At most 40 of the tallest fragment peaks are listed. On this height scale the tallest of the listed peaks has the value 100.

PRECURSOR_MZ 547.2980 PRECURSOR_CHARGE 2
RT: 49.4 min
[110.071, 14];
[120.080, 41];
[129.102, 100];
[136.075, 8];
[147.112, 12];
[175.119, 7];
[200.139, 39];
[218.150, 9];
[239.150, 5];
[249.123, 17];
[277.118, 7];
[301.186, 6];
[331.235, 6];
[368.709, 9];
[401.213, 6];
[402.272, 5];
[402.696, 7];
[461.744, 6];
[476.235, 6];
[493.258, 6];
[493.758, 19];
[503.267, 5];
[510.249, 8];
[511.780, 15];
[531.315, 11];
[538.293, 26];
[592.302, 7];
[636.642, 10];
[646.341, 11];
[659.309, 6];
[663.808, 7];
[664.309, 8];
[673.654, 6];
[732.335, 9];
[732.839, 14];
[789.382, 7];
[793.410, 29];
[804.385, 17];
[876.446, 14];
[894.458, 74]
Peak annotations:
ion	m/z
immonium F	120.080
y1-H2O	129.102
y1	147.112
b2	200.139
y2	218.150
internal-TF	249.123
b3	301.186
y3	331.235
y4	402.272
y9-NH3++	503.267
y9++	511.780
y5	531.315
precursor-H2O++	538.293
y6	646.341
y7	793.410
b8	876.446
y8	894.458
Possible sequences:
- AKTFDEALAK (0.99)
PTMs: none
Monoisotopic mass: 1092.5815 Da
Mass error: -0.1 ppm
Matched intensity: 68%
Bonds covered: 9 of 9
Protein's organism: [Clostridium] asparagiforme

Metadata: Study of urolithin metabolism by gut Enterocloster species. Cultures of E. asparagiformis, E. citroniae and E. pacaense were treated with urolithin M6 or DMSO vehicle, and untargeted proteomics was used to find proteins induced by the urolithin, leading to a 10-hydroxy urolithin dehydroxylase operon (uxd). Sample conditions: material: cell lysate; treatment: vehicle (DMSO); time: 4 h. Protease: trypsin. Data acquired on Orbitrap Fusion.